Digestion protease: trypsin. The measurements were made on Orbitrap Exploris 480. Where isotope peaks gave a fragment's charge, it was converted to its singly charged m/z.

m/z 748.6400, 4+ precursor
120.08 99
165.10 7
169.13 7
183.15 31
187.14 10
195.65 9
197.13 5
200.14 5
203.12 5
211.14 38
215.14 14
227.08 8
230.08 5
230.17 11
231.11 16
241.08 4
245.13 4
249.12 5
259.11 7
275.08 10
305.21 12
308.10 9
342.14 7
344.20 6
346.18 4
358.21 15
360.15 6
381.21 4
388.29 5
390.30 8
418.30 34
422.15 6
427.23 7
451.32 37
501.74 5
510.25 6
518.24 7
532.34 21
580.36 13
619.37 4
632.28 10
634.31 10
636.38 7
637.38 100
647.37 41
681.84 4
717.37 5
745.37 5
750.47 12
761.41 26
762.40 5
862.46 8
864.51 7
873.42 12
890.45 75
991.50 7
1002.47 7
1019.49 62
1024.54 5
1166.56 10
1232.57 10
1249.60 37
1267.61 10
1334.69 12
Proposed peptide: [TMTpro]-INDNEEFTIMVPLFC[Carbamidomethyl]NIGEK[TMTpro], confident, 99%
PTMs: a TMTpro tag on the N-terminus, carbamidomethylation on C15 and a TMTpro tag on K20
Error: -2.3 ppm
Bond coverage: 14 of 19
Assignments: 451.32 = y(1) +K[TMTpro]; 580.36 = y(2) +E; 637.38 = y(3) +G; 750.47 = y(4) +I; 864.51 = y(5) +N; 1024.54 = y(6) +C[Carbamidomethyl]; 418.30 = b(1) +[TMTpro]-I; 532.34 = b(2) +N; 647.37 = b(3) +D; 761.41 = b(4) +N; 890.45 = b(5) +E; 1019.49 = b(6) +E; 1166.56 = b(7) +F; 1267.61 = b(8) +T; 873.42 = b(5)-17; 1002.47 = b(6)-17; 1249.60 = b(8)-18; 390.30 = a(1); 619.37 = a(3); 862.46 = a(5); 991.50 = a(6); 169.13 = int(VP-28); 183.15 = int(PL-28); 187.14 = int(TI-28); 197.13 = int(VP); 211.14 = int(PL); 215.14 = int(TI); 230.08 = int(ND); 231.11 = int(FT-18); 245.13 = int(IM); 249.12 = int(FT); 275.08 = int(C[Carbamidomethyl]N); 308.10 = int(FC[Carbamidomethyl]); 344.20 = int(IMV); 346.18 = int(TIM); 358.21 = int(PLF); 422.15 = int(FC[Carbamidomethyl]N); 518.24 = int(PLFC[Carbamidomethyl]); 632.28 = int(PLFC[Carbamidomethyl]N); 745.37 = int(PLFC[Carbamidomethyl]NI); 120.08 = immonium F; 305.21 = whole tag